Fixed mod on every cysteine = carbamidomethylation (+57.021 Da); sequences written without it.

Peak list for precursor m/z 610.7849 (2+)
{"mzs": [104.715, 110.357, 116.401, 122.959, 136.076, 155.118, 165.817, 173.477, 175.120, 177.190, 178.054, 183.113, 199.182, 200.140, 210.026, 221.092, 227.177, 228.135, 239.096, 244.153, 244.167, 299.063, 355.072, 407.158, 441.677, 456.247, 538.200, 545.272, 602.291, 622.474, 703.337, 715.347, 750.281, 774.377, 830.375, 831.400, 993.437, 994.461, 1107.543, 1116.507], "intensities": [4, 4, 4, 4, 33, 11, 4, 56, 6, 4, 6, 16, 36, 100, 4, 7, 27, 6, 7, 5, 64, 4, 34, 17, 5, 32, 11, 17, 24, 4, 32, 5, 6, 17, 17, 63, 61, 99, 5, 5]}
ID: NIYDQMPDPK
Confidence in the match: 99%
PTMs: none; Formula: C53H81N13O18S; Precursor error: +0.8 ppm; Measured neutral mass: 1219.555 Da; Stretches of unproven order: N1-I2, Q5-M6, P7-D8, P9-K10
Peak identities: 136.076 imm. Y, 200.140 a2, 228.135 b2, 244.167 y2, 407.158 int(YDQ), 456.247 y4, 538.200 int(YDQM), 715.347 y6, 830.375 y7, 993.437 y8

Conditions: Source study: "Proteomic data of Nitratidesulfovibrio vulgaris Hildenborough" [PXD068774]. This one is from Nitratidesulfovibrio vulgaris str. Hildenborough. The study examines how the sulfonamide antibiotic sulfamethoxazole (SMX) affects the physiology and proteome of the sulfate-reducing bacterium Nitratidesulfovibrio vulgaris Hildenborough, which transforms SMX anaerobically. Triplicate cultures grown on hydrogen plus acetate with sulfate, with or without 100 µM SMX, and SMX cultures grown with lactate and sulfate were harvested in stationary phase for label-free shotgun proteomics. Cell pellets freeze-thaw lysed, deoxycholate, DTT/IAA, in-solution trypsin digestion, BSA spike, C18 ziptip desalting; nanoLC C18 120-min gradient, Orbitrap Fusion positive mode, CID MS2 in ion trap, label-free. Sample details: strain: Hildenborough DSM 644; material: whole cell pellet; treatment: no sulfamethoxazole; dose: 0 µM; medium: hydrogen, acetate, sulfate; time: day 31, late stationary phase; extract: tryptic digest of crude extract. Cleavage enzyme: trypsin. Instrument and fragmentation method: Orbitrap Fusion, HCD.